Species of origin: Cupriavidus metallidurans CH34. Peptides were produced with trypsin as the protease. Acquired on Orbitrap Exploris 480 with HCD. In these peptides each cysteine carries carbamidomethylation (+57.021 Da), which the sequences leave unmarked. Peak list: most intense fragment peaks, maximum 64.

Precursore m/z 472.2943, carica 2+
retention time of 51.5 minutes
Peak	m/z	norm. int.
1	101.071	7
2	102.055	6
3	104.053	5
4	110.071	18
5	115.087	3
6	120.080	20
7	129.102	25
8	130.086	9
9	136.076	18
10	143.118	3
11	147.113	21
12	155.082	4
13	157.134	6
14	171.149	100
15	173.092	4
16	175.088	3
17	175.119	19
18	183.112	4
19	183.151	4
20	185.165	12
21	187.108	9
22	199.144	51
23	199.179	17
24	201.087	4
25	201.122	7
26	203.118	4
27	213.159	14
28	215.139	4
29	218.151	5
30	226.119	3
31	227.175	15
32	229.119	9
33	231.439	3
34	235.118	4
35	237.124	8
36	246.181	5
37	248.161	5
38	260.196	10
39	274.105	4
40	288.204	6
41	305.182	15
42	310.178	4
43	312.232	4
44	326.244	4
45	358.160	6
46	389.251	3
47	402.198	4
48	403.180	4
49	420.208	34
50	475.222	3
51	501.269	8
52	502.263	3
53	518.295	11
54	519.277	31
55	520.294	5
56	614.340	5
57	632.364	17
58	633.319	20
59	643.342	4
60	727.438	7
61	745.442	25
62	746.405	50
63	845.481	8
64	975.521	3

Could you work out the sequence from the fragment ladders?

Neutral mass 942.574 Da (precursor m/z 472.2943, 2+).

y series, reading in from the C-terminus, initial value water plus a proton (19.018):
y1 147.113: +128.095 = K
y2 248.161: +101.048 = T
y3 305.182: +57.021 = G
y4 420.208: +115.026 = maybe D
y5 519.277: +99.069 = V
y6 632.364: +113.087 = L/I
y7 745.442: +113.078 = L/I
Gap between the last y ion and the whole peptide (MH+): 198.14 = maybe V + V

From a start of one proton (1.007), the b ions read from the N-terminal end:
b2 199.144: +198.137 = maybe V + V
b3 312.232: +113.088 = L/I

Sequence with mass gaps: (198.137 Da)LLV(115.026 Da)GTK. Mass does not tell L from I, so L stands for either.

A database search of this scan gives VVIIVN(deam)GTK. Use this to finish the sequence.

- VV: calculated 198.137, observed 198.137
- N(deam): calculated 115.027, observed 115.026
Its calculated mass is 942.575 Da, and the precursor gives 942.574.

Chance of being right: 99%
Fragment assignments: 129.102 -> y1-H2O | 130.086 -> y1-NH3 | 147.113 -> y1 | 171.149 -> a2 | 185.165 -> int VI-CO | 199.144 -> b2 | 199.179 -> int II-CO | 213.159 -> int VI | 227.175 -> int II | 248.161 -> y2 | 274.105 -> int N(deam)GT | 305.182 -> y3 | 312.232 -> b3 | 326.244 -> int VII | 402.198 -> y4-H2O | 403.180 -> y4-NH3 | 420.208 -> y4 | 501.269 -> y5-H2O | 519.277 -> y5 | 632.364 -> y6 | 727.438 -> y7-H2O | 745.442 -> y7